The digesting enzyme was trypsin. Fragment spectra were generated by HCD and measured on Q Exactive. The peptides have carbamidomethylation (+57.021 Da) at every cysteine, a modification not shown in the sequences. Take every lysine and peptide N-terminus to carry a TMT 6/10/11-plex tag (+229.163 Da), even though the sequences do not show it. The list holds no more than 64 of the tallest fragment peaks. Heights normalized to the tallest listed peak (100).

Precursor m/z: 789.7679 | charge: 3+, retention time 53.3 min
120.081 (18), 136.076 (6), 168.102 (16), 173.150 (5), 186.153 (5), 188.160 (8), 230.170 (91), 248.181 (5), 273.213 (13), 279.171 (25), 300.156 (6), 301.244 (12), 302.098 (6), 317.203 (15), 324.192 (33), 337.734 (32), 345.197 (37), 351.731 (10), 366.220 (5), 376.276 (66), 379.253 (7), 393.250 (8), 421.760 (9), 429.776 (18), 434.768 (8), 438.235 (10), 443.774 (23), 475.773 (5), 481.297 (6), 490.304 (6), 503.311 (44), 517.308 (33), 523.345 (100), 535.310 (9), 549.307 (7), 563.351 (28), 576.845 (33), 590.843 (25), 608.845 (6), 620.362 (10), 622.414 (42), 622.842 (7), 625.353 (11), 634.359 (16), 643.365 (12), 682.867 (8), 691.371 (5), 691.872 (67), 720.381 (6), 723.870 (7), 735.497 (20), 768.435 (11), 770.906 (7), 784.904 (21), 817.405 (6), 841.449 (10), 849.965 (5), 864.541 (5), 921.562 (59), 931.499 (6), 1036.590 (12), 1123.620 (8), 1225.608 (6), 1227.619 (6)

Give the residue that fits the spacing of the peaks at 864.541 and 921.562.
The gap comes to 57.021. The residue that fits is glycine (G), residue mass 57.021.

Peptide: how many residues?
The peptide has 14 residues.

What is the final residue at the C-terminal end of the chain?
It is lysine (K).

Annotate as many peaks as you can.
y1 +K at 376.276, y2 +F at 523.345, y3 +V at 622.414, y4 +L at 735.497, y5 +E at 864.541, y6 +G at 921.562, y7 +D at 1036.590, y8 +S at 1123.620, b1 +D at 345.197, b2 2+ +K at 351.731, b4 2+ +M[+15.9949]T at 475.773, b5 2+ +F at 549.307, b6 2+ +F at 622.842, b8 2+ +SD at 723.870, a1 at 317.203, precursor-CH4SO 3+ at 768.435, internal GEL at 300.156, internal DGE at 302.098, Imm-F at 120.081, cleaved tag at 230.170

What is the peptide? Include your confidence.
{"DKM[+15.9949]TFFSDGELVFK": "99%"}

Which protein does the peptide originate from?
Sarcalumenin (Srl, Q7TQ48), residues 355 to 368.

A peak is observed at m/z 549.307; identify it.
Assignment for m/z 549.307: b5 2+, i.e. the first 5 residues (DKMTF), charge 2+.

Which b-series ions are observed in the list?
b1, b2, b4, b5, b6 and b8.

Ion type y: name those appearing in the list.
y1, y2, y3, y4, y5, y6, y7 and y8.